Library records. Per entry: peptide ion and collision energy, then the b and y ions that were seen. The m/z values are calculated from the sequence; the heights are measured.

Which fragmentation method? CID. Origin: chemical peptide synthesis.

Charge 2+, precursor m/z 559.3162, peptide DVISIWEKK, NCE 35
#1 [215.103:188] <b2>
#2 [275.208:281] <y2>
#3 [328.187:62] <b3>
#4 [352.211:62] <y5(2+)>
#5 [395.727:31] <y6(2+)>
#6 [404.250:94] <y3>
#7 [415.219:62] <b4>
#8 [452.269:719] <y7(2+)>
#9 [486.263:31] <b8(2+)>
#10 [501.803:562] <y8(2+)>
#11 [528.303:188] <b5>
#12 [590.330:312] <y4>
#13 [703.414:281] <y5>
#14 [714.382:62] <b6>
#15 [790.446:1000] <y6>
#16 [843.425:188] <b7>
#17 [903.530:469] <y7>
#18 [971.520:125] <b8>

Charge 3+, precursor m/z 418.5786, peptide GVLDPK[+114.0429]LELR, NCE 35
#1 [157.097:100] <b2>
#2 [175.119:20] <y1>
#3 [265.668:30] <y4(2+)>
#4 [270.181:30] <b3>
#5 [288.203:50] <y2>
#6 [362.703:70] <b6(2+)>
#7 [385.208:100] <b4>
#8 [386.737:10] <y5(2+)>
#9 [435.264:300] <y6(2+)>
#10 [483.766:20] <b8(2+)>
#11 [492.777:180] <y7(2+)>
#12 [530.330:70] <y4>
#13 [540.308:20] <b9(2+)>
#14 [549.319:1000] <y8(2+)>
#15 [724.399:20] <b6>

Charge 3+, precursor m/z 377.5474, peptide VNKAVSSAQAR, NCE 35
#1 [175.119:250] <y1>
#2 [214.119:107] <b2>
#3 [223.130:143] <y4(2+)>
#4 [246.156:250] <y2>
#5 [256.663:179] <b5(2+)>
#6 [266.646:322] <y5(2+)>
#7 [300.179:428] <b6(2+)>
#8 [310.162:536] <y6(2+)>
#9 [342.214:71] <b3>
#10 [343.695:107] <b7(2+)>
#11 [359.696:393] <y7(2+)>
#12 [413.251:71] <b4>
#13 [443.243:107] <b9(2+)>
#14 [445.252:536] <y4>
#15 [459.262:643] <y9(2+)>
#16 [478.762:36] <b10(2+)>
#17 [512.319:393] <b5>
#18 [516.283:1000] <y10(2+)>
#19 [532.284:393] <y5>
#20 [599.351:143] <b6>
#21 [619.316:179] <y6>
#22 [686.383:71] <b7>